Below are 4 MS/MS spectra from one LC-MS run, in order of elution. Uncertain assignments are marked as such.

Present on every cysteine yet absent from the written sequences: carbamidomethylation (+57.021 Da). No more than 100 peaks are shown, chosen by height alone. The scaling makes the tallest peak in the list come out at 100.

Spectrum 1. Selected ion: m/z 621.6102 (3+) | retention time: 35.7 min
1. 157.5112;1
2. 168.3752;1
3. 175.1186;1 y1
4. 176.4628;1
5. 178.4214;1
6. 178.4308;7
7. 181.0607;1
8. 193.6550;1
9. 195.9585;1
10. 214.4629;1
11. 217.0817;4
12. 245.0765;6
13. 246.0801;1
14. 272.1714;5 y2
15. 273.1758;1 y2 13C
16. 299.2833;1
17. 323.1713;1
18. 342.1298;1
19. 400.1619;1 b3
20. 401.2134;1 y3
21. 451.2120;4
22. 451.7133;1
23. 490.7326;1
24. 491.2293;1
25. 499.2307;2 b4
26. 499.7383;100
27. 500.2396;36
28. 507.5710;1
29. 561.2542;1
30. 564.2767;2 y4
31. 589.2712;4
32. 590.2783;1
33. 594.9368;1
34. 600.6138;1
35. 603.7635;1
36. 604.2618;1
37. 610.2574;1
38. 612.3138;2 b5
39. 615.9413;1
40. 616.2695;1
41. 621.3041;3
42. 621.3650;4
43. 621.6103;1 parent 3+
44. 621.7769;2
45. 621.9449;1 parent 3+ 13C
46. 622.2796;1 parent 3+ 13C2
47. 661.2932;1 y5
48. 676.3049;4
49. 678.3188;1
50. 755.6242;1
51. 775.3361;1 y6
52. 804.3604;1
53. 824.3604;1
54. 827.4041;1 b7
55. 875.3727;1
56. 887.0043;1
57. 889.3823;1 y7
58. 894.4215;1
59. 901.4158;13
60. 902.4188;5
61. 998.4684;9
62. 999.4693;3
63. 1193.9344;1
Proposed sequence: FDHVITNM(+15.99)NNN(-17.03)YEPR, very low; FDHVITNM(+15.99)NN(-17.03)NYEPR, very low; FDHVITN(-17.03)M(+15.99)NNNYEPR, very low; FDHVITNM(+15.99)N(-17.03)NNYEPR, very low

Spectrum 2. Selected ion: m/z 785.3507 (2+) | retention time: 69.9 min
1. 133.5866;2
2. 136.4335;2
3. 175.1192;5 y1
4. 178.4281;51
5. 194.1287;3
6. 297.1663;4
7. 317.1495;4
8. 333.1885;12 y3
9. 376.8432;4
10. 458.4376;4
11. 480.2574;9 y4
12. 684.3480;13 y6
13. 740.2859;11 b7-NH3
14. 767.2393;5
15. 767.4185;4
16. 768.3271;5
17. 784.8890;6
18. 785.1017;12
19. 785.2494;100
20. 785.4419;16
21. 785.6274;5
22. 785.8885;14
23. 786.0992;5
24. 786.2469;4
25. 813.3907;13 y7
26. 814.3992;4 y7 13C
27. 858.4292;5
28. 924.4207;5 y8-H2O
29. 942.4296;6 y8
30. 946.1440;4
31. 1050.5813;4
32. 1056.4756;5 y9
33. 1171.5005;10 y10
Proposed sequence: QGVNDNEEGFFSAR, very high

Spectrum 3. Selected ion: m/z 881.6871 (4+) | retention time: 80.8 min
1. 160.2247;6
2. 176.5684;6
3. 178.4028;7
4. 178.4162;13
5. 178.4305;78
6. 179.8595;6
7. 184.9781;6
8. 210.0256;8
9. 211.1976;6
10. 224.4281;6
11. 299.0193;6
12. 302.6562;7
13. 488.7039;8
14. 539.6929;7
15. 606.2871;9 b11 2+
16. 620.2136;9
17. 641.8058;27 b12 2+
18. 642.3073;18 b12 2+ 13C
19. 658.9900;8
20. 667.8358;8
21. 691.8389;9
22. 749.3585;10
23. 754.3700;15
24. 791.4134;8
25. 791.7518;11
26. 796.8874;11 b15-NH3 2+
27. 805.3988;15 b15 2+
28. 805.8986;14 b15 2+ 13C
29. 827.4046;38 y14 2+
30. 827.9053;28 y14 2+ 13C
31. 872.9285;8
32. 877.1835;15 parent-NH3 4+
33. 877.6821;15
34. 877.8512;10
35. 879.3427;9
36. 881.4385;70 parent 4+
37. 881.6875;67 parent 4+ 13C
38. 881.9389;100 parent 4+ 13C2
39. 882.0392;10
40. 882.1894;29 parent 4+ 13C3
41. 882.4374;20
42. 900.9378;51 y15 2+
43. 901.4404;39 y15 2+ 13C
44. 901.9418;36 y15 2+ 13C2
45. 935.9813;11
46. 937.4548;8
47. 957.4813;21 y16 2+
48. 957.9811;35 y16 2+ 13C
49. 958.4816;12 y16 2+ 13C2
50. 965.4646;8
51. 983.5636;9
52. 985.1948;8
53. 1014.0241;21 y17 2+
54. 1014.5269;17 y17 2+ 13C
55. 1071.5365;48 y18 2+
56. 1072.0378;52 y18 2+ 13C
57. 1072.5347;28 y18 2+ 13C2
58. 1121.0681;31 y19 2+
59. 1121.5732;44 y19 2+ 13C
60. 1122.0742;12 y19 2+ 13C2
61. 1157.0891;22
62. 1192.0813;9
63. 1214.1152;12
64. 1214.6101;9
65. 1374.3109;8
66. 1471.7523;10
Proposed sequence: QRPPDLDTSSNAVDLLFFTDESGDSRGWKLR as its M+1 isotope, low

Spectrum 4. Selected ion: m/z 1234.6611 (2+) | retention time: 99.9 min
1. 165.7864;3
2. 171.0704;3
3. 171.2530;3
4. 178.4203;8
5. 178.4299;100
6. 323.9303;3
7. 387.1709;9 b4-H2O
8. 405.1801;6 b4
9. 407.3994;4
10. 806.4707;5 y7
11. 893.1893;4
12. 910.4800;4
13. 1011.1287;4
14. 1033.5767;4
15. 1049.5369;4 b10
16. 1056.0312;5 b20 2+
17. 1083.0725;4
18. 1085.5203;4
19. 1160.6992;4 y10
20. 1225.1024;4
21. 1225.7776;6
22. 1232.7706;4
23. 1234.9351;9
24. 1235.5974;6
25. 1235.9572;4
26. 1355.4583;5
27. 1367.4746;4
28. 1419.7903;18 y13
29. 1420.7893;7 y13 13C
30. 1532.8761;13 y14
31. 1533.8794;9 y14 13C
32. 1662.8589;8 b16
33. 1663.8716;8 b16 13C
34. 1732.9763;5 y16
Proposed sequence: AVSM(+15.99)PSFSILGSDVRVPSYTLIL, high

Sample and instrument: The specimen is from Homo sapiens. Immunoprecipitated proteins in 2 M urea, reduced with DTT, alkylated with iodoacetamide, digested with LysC then trypsin, C18 desalted. Label-free nanoLC 80 min gradient on Orbitrap Fusion Lumos. Experimental condition: material: synovial fluid, immunoprecipitated; clinical group: rheumatoid arthritis. The peptides come from proteins digested with trypsin. Acquired on Orbitrap Fusion Lumos with HCD.